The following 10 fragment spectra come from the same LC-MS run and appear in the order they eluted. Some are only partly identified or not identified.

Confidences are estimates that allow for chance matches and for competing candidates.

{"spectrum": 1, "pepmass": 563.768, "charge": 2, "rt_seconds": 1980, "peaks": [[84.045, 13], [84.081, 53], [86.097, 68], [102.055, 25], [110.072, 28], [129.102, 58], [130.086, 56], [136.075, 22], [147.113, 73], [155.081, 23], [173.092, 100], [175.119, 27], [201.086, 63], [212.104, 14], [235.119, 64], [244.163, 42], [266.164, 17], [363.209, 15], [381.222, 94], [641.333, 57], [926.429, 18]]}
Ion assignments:
ion	m/z
y1	147.11
y3	381.22
y5	641.33
b2	201.09
y1-H2O	129.10
y1-NH3	130.09
a2	173.09
internal NP	212.10
internal PH	235.12
imm(E-H2O)	84.05
imm(K-NH3)	84.08
imm(E)	102.06
imm(H)	110.07
imm(Y)	136.08
Top candidate: AEGNNPYPHK, 80%

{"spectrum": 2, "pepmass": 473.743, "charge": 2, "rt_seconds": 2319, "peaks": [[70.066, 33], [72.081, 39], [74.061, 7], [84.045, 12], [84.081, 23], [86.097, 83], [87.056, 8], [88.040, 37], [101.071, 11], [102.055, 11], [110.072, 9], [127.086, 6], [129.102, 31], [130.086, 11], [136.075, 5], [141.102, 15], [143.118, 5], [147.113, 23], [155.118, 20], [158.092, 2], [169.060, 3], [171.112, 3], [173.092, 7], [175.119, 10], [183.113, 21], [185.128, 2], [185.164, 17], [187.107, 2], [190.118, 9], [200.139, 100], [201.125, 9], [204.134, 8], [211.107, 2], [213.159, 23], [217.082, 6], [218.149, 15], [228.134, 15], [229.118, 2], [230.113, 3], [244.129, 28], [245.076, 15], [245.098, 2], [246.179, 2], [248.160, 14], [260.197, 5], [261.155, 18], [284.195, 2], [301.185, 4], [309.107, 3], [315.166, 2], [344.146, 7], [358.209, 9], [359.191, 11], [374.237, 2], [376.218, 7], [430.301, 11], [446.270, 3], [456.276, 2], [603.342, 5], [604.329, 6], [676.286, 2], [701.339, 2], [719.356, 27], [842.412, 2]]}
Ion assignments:
ion	m/z
y1	147.11
y2	248.16
y3	376.22
y5	604.33
y6	719.36
b2	228.13
y1-H2O	129.10
y1-NH3	130.09
y3-H2O	358.21
y3-NH3	359.19
y6-H2O	701.34
b2-NH3	211.11
a1	87.06
a2	200.14
a3	315.17
internal ID-CO	201.13
internal DE-CO	217.08
internal ID	229.12
internal QT	230.11
internal DE	245.08
internal DEV	344.15
imm(V)	72.08
imm(T)	74.06
imm(E-H2O)	84.05
imm(K-NH3)	84.08
imm(L/I)	86.10
imm(D)	88.04
imm(Q)	101.07
imm(E)	102.06
Top candidate: NIDEVQTK, 75%

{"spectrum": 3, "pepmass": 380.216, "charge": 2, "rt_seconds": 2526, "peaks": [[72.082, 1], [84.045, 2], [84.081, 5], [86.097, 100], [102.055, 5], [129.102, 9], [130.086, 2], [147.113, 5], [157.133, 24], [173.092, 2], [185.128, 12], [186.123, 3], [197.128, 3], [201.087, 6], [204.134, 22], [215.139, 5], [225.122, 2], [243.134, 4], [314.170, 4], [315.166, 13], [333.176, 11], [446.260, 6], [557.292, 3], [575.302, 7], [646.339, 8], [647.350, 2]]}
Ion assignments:
ion	m/z
y1	147.11
y2	204.13
y3	333.18
y4	446.26
y5	575.30
y6	646.34
b2	185.13
b3	314.17
y1-H2O	129.10
y1-NH3	130.09
y2-H2O	186.12
y3-H2O	315.17
y5-H2O	557.29
a2	157.13
internal AE-CO	173.09
internal AE	201.09
internal EI-CO	215.14
internal EI-H2O	225.12
internal EI	243.13
imm(E-H2O)	84.05
imm(K-NH3)	84.08
imm(L/I)	86.10
imm(E)	102.06
Top candidate: LAEIEGK, 98%
Molecular formula: C33H58N8O12
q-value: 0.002

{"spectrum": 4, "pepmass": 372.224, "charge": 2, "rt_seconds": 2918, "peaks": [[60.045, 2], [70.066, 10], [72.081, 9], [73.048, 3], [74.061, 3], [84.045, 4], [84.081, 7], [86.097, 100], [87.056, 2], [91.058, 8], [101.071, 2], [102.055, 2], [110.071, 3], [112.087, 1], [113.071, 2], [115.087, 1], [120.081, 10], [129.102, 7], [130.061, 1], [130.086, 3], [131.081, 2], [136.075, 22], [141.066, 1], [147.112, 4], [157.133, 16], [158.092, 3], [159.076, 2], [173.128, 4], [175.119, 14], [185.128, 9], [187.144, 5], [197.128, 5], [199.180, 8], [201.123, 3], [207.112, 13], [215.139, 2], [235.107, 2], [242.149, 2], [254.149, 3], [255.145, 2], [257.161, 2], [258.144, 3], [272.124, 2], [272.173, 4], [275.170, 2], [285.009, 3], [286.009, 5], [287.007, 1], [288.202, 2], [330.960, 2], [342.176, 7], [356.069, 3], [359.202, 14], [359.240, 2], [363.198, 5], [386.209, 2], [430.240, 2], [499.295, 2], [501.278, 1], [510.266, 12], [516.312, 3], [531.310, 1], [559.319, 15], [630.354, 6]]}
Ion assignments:
ion	m/z
y1	175.12
y2	272.17
y3	359.20
y5	559.32
y6	630.35
b2	185.13
y1-NH3	158.09
y2-NH3	255.15
y3-NH3	342.18
b3-H2O	254.15
a2	157.13
internal AS-CO	131.08
internal AS-H2O	141.07
internal AS	159.08
internal SL-CO	173.13
internal SL	201.12
imm(S)	60.05
imm(P)	70.07
imm(L/I)	86.10
imm(R-NH3)	112.09
Top candidate: LASLSPR, 70%

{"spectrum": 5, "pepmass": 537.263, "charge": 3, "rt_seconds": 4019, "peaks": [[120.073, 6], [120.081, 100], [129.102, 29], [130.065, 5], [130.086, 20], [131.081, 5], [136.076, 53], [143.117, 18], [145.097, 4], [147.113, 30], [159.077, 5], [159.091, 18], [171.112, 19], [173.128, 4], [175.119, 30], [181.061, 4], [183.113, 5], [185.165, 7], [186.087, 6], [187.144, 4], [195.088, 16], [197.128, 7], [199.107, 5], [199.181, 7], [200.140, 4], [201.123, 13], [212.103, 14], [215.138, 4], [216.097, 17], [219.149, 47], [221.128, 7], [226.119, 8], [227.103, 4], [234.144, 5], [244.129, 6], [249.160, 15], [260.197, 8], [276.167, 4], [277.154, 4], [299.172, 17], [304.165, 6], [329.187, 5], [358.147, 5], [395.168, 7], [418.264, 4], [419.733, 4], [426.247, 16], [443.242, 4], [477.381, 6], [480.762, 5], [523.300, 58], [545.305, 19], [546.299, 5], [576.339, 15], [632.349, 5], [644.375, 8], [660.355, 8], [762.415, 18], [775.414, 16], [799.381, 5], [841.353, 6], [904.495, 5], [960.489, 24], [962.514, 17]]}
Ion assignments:
ion	m/z
y1	175.12
y3	329.19
y4	426.25
y5	523.30
y6	660.36
b3	304.17
a2	219.15
a3	276.17
internal VGS-H2O	226.12
internal VGS	244.13
imm(F)	120.08
Top candidate: FVGSEPEGFHPPPGR, 60%

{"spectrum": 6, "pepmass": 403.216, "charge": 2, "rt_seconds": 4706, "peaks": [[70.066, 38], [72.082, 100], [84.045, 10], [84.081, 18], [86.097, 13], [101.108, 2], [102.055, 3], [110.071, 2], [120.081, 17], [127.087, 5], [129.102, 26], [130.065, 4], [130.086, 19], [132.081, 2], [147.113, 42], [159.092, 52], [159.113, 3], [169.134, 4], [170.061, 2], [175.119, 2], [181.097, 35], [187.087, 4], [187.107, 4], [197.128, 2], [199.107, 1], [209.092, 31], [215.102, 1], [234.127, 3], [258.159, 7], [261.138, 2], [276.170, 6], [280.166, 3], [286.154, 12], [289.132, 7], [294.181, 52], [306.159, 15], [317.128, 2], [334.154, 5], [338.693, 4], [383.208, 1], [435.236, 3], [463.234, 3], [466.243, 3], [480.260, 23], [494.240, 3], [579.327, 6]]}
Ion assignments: no assignments
Top candidate: no peptide assigned

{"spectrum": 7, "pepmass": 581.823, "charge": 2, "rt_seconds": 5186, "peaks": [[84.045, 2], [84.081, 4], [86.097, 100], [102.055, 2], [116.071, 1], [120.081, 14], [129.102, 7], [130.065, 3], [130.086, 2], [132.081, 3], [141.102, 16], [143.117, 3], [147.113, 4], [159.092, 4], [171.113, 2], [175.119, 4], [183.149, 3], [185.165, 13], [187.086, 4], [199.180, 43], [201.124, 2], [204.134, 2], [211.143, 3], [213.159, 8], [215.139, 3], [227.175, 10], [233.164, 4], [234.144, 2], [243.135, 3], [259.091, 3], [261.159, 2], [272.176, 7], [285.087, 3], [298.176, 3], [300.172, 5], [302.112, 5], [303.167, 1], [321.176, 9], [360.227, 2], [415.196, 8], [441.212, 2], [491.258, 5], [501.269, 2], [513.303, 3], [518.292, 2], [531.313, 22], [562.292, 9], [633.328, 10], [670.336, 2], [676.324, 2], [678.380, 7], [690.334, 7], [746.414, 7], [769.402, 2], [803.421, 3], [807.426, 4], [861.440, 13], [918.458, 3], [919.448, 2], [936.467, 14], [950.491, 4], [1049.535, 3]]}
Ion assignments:
ion	m/z
y1	147.11
y2	234.14
y3	321.18
y5	531.31
y6	678.38
y7	807.43
y8	936.47
b2	227.18
y1-H2O	129.10
y1-NH3	130.09
y3-H2O	303.17
y5-H2O	513.30
y8-H2O	918.46
y8-NH3	919.45
a2	199.18
internal PL-CO	183.15
internal LS	201.12
internal PL	211.14
internal IE-CO	215.14
internal IE	243.14
internal EE	259.09
internal PLS	298.18
imm(E-H2O)	84.05
imm(K-NH3)	84.08
imm(L/I)	86.10
imm(E)	102.06
imm(F)	120.08
Top candidate: IIEEFPLSSK, 90%
Molecular formula: C54H87N11O17
Probable co-eluting peptide: LWDLAAGTSAR (2+, m/z 580.81): y1 175.12, b2 300.17, b3 415.20, y5 491.26, y6 562.29, y7 633.33, y8 746.41, y9 861.44

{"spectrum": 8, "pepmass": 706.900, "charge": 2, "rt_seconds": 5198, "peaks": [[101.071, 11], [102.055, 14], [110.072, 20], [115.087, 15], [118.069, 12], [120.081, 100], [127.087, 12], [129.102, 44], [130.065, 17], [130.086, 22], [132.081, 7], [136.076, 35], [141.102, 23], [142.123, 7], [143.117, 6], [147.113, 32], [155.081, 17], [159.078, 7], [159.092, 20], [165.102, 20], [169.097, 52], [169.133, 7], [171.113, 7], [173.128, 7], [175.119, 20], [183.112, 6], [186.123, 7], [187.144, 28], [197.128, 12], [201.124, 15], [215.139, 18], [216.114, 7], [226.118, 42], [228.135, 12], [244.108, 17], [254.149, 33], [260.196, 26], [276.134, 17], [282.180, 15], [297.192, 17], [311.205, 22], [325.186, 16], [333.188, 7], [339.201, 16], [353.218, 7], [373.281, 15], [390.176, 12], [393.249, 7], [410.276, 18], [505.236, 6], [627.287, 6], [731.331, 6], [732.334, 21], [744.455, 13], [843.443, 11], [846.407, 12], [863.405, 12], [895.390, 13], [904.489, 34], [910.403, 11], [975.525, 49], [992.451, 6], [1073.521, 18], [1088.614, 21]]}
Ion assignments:
ion	m/z
y1	147.11
y2	260.20
y3	373.28
y7	744.46
y8	904.49
y9	975.53
y10	1088.61
b3	254.15
b4	325.19
y1-NH3	130.09
a2	129.10
a4	297.19
internal GPA	226.12
internal PAL	282.18
internal GPAL	339.20
internal PALA	353.22
Top candidate: VGPALAC(+57.02)GNTVILK, 95%
Molecular formula: C62H109N17O18S
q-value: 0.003

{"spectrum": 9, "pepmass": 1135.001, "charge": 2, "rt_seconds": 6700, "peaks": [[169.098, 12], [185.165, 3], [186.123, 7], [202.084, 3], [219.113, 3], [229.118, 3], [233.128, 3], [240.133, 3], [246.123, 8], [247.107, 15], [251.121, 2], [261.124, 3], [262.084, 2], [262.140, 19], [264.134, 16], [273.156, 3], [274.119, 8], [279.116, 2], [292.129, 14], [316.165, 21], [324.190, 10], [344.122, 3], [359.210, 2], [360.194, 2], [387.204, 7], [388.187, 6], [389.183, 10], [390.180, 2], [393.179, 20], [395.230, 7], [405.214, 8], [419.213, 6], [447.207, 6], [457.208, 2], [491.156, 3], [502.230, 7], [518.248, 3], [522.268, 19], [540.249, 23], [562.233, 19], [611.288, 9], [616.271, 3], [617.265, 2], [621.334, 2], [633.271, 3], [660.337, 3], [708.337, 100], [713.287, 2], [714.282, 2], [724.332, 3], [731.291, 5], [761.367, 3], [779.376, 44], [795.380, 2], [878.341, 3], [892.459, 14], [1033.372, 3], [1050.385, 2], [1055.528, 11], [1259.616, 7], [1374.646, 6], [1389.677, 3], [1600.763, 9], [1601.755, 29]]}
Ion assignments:
ion	m/z
y2	262.14
y3	393.18
y4	540.25
y5	611.29
y6	708.34
y7	779.38
y8	892.46
y9	1055.53
y11	1259.62
y12	1374.65
b2	292.13
b3	405.21
y7-H2O	761.37
b2-H2O	274.12
b3-H2O	387.20
b3-NH3	388.19
b4-H2O	502.23
b5-H2O	616.27
b5-NH3	617.27
b6-NH3	731.29
b7-NH3	878.34
b9-NH3	1050.39
a2	264.13
internal AP	169.10
internal AF	219.11
internal LD	229.12
internal APA	240.13
internal FM-CO	251.12
internal NM(+15.99)	262.08
internal FM	279.12
internal PAF	316.17
internal DNN	344.12
internal PAFM	447.21
internal LDNN	457.21
internal DNNM(+15.99)	491.16
internal PAFMD	562.23
Top candidate: QYLDNNM(+15.99)DGFYIAPAFMDK, 99%
Molecular formula: C102H145N23O32S2
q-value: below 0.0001
Protein match: Ribulose bisphosphate carboxylase/oxygenase activase, chloroplastic (RCA11, D4N5G3)

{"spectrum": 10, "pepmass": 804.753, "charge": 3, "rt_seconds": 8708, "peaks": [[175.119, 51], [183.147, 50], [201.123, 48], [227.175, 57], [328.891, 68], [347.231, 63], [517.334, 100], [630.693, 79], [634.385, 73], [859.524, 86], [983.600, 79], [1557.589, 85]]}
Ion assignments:
ion	m/z
y1	175.12
b2	227.18
Top candidate: LLSSPSPPSFTFLTRFESATAR, 40%

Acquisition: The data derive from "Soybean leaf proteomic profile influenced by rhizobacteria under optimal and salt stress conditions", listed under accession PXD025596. The sample was sourced from Glycine max. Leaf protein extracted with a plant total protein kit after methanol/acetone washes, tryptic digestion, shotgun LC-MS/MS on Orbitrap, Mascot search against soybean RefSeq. The sample: material: leaf; setting: growth chamber, vermiculite; time: 28 days after planting. Proteins were cut into peptides with trypsin. Instrument of acquisition: Q Exactive HF.